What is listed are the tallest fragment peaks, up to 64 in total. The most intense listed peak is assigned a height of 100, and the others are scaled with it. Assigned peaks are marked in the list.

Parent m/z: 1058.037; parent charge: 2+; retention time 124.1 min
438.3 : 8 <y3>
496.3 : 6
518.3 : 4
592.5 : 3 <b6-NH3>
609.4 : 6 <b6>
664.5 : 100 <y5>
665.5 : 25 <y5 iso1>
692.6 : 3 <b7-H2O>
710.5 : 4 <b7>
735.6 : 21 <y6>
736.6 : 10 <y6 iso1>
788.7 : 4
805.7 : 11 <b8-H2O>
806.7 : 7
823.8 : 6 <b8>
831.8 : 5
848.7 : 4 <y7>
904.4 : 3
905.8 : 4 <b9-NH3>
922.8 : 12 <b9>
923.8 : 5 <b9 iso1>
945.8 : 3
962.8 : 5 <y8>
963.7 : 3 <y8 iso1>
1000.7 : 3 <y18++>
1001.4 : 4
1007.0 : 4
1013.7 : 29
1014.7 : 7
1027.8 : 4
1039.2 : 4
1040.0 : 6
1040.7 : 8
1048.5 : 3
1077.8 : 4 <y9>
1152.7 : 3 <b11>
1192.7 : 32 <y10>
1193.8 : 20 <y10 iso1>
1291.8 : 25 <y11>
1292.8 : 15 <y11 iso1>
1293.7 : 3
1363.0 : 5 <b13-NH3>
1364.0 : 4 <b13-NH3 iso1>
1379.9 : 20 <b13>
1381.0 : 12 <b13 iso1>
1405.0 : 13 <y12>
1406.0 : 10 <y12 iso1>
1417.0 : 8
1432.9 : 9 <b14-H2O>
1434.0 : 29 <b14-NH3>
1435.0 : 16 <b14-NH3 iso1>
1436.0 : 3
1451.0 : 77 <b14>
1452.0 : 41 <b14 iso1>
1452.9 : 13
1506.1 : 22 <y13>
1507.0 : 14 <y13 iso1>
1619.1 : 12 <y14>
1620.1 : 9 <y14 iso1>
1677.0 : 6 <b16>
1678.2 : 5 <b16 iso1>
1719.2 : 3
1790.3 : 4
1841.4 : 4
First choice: NPNAVLTLVDDNLAPEYQK isolated at M+1
Assignment confidence: 55%
Competing matches: NPNAVLTLVDDN(deam)LAPEYQK (30%)
The extra dalton could be deamidation or an isotope peak.
Protein: Ras GTPase-activating-like protein IQGAP2 (IQGAP2, Q13576); Protein's organism: Homo sapiens

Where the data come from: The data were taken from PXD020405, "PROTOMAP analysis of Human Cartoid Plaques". The sample was prepared from Homo sapiens. Sample details: material: carotid atherosclerotic plaque tissue; clinical group: carotid atherosclerosis; method: SDS-PAGE in-gel tryptic digest, label-free LC-MS/MS; fraction: gel band 3. Enzyme: trypsin. Fragmentation method: CID. Fragment m/z values are accurate only to about 0.5.